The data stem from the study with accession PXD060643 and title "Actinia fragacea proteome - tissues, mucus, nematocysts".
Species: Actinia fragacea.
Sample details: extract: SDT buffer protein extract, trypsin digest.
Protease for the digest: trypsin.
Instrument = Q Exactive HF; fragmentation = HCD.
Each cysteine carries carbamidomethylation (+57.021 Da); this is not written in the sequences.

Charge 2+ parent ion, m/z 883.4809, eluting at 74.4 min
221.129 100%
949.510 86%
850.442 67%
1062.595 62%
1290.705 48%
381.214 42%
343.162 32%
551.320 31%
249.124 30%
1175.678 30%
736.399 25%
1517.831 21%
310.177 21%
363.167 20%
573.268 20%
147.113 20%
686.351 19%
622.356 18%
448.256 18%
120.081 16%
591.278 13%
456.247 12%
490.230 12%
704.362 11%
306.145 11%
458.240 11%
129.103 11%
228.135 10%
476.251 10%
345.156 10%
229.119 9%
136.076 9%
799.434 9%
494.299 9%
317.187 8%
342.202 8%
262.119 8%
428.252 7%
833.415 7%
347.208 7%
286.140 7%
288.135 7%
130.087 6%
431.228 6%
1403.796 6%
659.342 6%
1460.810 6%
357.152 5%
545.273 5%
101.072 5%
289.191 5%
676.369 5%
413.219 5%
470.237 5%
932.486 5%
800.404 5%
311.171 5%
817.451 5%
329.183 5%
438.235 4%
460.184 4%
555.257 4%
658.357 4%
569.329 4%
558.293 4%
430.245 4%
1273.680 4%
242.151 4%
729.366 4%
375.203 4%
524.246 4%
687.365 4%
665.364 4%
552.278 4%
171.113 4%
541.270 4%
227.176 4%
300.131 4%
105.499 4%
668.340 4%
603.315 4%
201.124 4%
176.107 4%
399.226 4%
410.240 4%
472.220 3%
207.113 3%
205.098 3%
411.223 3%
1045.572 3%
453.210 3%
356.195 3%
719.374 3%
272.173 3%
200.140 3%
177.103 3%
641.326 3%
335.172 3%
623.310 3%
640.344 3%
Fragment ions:
120.081: immonium F
129.103: y1-H2O
130.087: y1-NH3
136.076: immonium Y
147.113: y1
171.113: int(GL)
177.103: int(FG-CO)
201.124: int(LD-CO)
205.098: int(FG)
221.129: a2
227.176: int(LL)
228.135: int(GGL)
229.119: int(LD)
242.151: int(AGI)
249.124: b2
262.119: int(FGG)
286.140: int(GLD)
288.135: b3-H2O
300.131: int(NNA)
306.145: b3
310.177: y2
335.172: a4
342.202: int(LDL)
343.162: int(GGLD)
345.156: b4-H2O
356.195: int(NAGI)
357.152: int(NNAG)
363.167: b4
375.203: int(FGGL)
381.214: y3
399.226: int(GLDL)
448.256: a5
458.240: b5-H2O
476.251: b5
494.299: y4
551.320: y5
573.268: b6-H2O
591.278: b6
622.356: y6
676.369: a7
686.351: b7-H2O
704.362: b7
719.374: y7-NH3
736.399: y7
799.434: b8-H2O
817.451: b8
833.415: y8-NH3
850.442: y8
932.486: y9-NH3
949.510: y9
1045.572: y10-NH3
1062.595: y10
1175.678: y11
1273.680: y12-NH3
1290.705: y12
1403.796: y13
1460.810: y14
1517.831: y15
Candidate: TFGGLDLLVNNAGIAYK, almost certain, 99%
Modifications: none; Calculated mass: 1764.9410 Da; Precursor error: +3.5 ppm; Explained intensity: 83%; Backbone bonds with an ion: 15 of 16; Protein match: carbonyl reductase (NADPH) (LOC116298141, A0A6P8I3G2); Location: 78-94; Neutral mass: 1764.947 Da